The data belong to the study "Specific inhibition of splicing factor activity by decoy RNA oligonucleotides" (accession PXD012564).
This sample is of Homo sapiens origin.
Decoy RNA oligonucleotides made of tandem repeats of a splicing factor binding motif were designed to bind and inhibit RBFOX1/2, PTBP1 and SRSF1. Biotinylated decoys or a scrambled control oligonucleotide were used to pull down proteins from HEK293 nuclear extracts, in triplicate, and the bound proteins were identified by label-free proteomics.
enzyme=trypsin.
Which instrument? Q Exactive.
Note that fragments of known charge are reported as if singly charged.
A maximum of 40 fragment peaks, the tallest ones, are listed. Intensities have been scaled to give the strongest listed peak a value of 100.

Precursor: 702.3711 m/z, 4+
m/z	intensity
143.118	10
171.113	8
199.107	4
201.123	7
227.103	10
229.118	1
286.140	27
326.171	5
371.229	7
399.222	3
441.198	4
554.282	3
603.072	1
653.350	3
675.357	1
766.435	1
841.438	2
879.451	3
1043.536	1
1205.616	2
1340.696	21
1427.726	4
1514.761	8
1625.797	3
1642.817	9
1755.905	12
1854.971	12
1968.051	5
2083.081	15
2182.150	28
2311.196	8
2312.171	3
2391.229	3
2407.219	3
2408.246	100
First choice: GLDIPEVDLVIQSSPPKDVESYIHR
Match confidence: 0.99
Mods: none; Formula: C125H200N32O41; Precursor error: +0.1 ppm; Matched intensity: 96%; Bonds covered: 14 of 24; Source protein: Nucleolar RNA helicase 2 (DDX21, Q9NR30); Position in protein: 500-524; Neutral mass: 2805.455 Da; Residues whose order the peaks leave open: G1-L2, P15-E20, S21-R25
Peak annotations: y21 = 2408.25 | y19 = 2182.15 | b3 = 286.14 | y11 = 1340.70 | y18 = 2083.08 | y16 = 1854.97 | y15 = 1755.91 | a2 = 143.12 | int PE = 227.10 | y14 = 1642.82 | y20 = 2311.20 | b2 = 171.11 | y13 = 1514.76 | int LD-CO = 201.12 | a4 = 371.23 | y17 = 1968.05 | int DIP = 326.17 | int PE-CO = 199.11 | y12 = 1427.73 | int PEVD = 441.20 | y21-NH3 = 2391.23 | y14-NH3 = 1625.80 | y23(3+) = 879.45 | int PEVDL = 554.28 | int PEVDLV = 653.35 | b4 = 399.22 | y5 = 675.36 | int LD = 229.12